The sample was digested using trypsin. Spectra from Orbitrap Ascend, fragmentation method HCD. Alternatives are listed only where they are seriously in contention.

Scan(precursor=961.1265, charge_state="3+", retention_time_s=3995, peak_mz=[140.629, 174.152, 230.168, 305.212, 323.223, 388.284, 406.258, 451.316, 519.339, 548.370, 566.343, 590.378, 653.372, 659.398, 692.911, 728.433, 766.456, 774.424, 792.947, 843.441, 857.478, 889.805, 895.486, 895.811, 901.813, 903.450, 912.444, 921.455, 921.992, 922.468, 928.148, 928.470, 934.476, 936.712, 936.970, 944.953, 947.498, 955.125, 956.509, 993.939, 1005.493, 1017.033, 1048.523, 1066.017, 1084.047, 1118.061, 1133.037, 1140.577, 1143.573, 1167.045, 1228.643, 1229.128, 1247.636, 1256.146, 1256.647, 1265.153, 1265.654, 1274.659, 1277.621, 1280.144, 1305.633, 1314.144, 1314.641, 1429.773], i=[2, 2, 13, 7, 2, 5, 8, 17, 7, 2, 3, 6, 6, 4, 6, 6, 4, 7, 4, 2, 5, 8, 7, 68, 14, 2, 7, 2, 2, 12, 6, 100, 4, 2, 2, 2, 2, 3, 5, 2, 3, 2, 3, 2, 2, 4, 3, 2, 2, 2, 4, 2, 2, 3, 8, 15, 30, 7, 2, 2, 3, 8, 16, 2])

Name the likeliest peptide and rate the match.
  (tmtpro)-TIAS(ph)DS(ph)EEEAGK(tmtpro)ELSDK(tmtpro), confident, 99%

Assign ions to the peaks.
- whole tag, 305.21
- b1, 406.26
- y1, 451.32
- b2, 519.34
- y2, 566.34
- b3, 590.38
- y3, 653.37
- b4-H3PO4, 659.40
- y7++, 692.91
- y8++, 728.43
- y4, 766.46
- b5-H3PO4, 774.42
- y9++, 792.95
- y10++, 857.48
- y5, 895.49
- y11++, 921.99
- prec-H3PO4+++, 928.47
- b12-H3PO4++, 944.95
- prec-H2O+++, 955.13
- y12-H3PO4++, 956.51
- b12++, 993.94
- y12++, 1005.49
- b14-H3PO4++, 1066.02
- y15-H3PO4++, 1133.04
- b16-H3PO4++, 1167.05

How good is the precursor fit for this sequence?
m/z (calc) = 961.1361; error = -10.0 ppm.

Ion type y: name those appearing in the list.
y1, y2, y3, y4, y5, y7, y8, y9, y10, y11 and y12.

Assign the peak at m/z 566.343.
The annotation at m/z 566.343 is y2, which stands for the last 2 residues (DK), charge 1+.